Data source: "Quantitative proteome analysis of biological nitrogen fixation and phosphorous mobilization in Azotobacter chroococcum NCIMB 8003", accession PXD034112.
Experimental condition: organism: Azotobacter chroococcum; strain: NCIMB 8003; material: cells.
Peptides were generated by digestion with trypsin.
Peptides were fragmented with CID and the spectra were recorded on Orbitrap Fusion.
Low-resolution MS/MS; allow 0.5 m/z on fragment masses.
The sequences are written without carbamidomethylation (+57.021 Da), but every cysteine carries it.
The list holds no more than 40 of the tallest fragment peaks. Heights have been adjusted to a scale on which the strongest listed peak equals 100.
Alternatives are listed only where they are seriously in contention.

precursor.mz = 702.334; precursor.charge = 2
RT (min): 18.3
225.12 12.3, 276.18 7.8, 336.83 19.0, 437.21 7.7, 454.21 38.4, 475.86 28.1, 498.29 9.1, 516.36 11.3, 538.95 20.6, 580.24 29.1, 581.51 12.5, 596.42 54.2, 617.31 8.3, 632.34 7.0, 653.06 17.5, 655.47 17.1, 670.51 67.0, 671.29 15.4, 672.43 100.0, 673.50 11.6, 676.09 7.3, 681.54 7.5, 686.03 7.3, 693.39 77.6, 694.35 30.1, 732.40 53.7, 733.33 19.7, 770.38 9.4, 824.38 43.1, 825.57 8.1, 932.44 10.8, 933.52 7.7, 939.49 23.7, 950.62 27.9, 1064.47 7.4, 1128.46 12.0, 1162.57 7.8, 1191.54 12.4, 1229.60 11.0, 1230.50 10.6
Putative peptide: SHNDYDQVNRR
Estimated confidence: very high
Theoretical neutral mass: 1402.6338 Da; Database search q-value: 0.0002; Residues the ladder does not order: S1-H2, N3-D4, Q7-R10
Peak assignments:
225.12 12.3 [b2], 276.18 7.8 [?], 336.83 19.0 [y5(2+)], 437.21 7.7 [b4-17], 454.21 38.4 [b4], 475.86 28.1 [y7(2+)], 498.29 9.1 [?], 516.36 11.3 [?], 538.95 20.6 [?], 580.24 29.1 [?], 581.51 12.5 [y9-18(2+)], 596.42 54.2 [?], 617.31 8.3 [b5], 632.34 7.0 [?], 653.06 17.5 [?], 655.47 17.1 [y5-17], 670.51 67.0 [?], 671.29 15.4 [?], 672.43 100.0 [y5], 673.50 11.6 [y5 13C], 676.09 7.3 [?], 681.54 7.5 [?], 686.03 7.3 [?], 693.39 77.6 [prec-18(2+)], 694.35 30.1 [?], 732.40 53.7 [b6], 733.33 19.7 [b6 13C], 770.38 9.4 [y6-17], 824.38 43.1 [?], 825.57 8.1 [?], 932.44 10.8 [y7-18], 933.52 7.7 [?], 939.49 23.7 [?], 950.62 27.9 [y7], 1064.47 7.4 [?], 1128.46 12.0 [?], 1162.57 7.8 [y9-17], 1191.54 12.4 [?], 1229.60 11.0 [b10], 1230.50 10.6 [b10 13C]